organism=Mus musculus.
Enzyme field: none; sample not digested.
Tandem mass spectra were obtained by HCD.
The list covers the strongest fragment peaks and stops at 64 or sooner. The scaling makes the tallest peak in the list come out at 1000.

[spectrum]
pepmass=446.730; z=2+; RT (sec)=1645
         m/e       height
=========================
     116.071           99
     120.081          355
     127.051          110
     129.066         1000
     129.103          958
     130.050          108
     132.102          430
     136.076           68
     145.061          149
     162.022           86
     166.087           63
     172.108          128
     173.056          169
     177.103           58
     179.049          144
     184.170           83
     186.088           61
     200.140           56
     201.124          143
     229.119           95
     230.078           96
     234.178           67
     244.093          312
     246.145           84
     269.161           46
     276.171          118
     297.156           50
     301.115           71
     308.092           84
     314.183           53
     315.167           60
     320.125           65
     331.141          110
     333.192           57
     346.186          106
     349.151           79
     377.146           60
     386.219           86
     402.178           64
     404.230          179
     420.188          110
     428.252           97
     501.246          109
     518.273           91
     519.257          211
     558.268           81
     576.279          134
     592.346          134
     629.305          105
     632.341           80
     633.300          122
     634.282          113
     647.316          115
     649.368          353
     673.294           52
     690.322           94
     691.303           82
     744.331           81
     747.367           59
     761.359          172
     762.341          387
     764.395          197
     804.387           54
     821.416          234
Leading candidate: AGDGFKANL, high, 99%
Formula: C39H61N11O13; Protein: Sterol carrier protein 2 (Scp2, P32020); Position in protein: 427-435; Protein's organism: Mus musculus; Neutral mass: 891.445 Da; Residues whose order the peaks leave open: F5-K6
Interpreted peaks:
mz,ion
132.10,y1
246.15,y2
592.35,y5
649.37,y6
764.40,y7
821.42,y8
129.07,b2
244.09,b3
301.12,b4
576.28,b6
647.32,b7
761.36,b8
229.12,y2-NH3
428.25,y4-NH3
632.34,y6-NH3
747.37,y7-NH3
804.39,y8-NH3
558.27,b6-H2O
629.31,b7-H2O
744.33,b8-NH3
145.06,internal GD-CO
173.06,internal GD
186.09,internal AN
200.14,internal KA
230.08,internal GDG
276.17,internal FK
314.18,internal KAN
320.13,internal DGF
333.19,internal GFK
377.15,internal GDGF
404.23,internal GFKA
120.08,F immonium